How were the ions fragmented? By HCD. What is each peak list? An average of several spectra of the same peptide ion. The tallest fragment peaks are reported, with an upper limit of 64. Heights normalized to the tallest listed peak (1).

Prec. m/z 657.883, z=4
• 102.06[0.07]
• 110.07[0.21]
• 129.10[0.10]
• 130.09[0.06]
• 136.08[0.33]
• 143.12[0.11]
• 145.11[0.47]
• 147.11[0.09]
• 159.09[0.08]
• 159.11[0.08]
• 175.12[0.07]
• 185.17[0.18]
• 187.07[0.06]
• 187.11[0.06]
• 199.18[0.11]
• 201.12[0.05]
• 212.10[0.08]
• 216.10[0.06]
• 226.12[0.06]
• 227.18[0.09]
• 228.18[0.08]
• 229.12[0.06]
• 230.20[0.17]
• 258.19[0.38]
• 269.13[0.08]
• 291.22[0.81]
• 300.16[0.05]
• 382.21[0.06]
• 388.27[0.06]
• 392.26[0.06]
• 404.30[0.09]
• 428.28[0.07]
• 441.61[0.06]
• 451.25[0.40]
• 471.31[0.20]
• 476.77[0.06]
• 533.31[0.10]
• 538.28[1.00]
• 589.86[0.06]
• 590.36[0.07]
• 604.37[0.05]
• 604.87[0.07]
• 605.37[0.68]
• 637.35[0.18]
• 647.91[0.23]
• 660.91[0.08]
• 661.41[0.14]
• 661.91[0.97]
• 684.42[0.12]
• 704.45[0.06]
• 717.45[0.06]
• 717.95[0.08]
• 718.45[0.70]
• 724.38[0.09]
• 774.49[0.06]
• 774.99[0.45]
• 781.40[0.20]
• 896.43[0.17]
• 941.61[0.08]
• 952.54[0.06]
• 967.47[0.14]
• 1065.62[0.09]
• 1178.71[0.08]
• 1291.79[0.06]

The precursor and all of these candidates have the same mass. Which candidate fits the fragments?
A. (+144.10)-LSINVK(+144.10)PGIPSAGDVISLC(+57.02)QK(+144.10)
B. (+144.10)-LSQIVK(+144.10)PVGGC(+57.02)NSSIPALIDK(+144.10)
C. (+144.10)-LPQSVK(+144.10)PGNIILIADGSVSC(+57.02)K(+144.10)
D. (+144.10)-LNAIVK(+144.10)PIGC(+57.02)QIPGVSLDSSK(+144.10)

C ((+144.10)-LPQSVK(+144.10)PGNIILIADGSVSC(+57.02)K(+144.10)). Ion matches (b and y): 3 for A, 2 for B, 15 for C and 2 for D.

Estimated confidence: almost certain, 99%
Annotated peaks:
ion	m/z
y3+	538.28
b10++	661.91
y1+	291.22
b11++	718.45
b9++	605.37
whole tag	145.11
b12++	774.99
y2+	451.25
b1+	258.19
y6+	781.40
b6++	471.31
y4+	637.35
y7+	896.43
a1+	230.20
y8+	967.47
int PQSVK(+144.10)	684.42
int II-CO	199.18
y5+	724.38
int II	227.18
int SV-CO	159.11
int PGN	269.13
b6+	941.61
int SV	187.11
int AD	187.07
int PGNI	382.21
int PQ	226.12
int QS	216.10
int IAD	300.16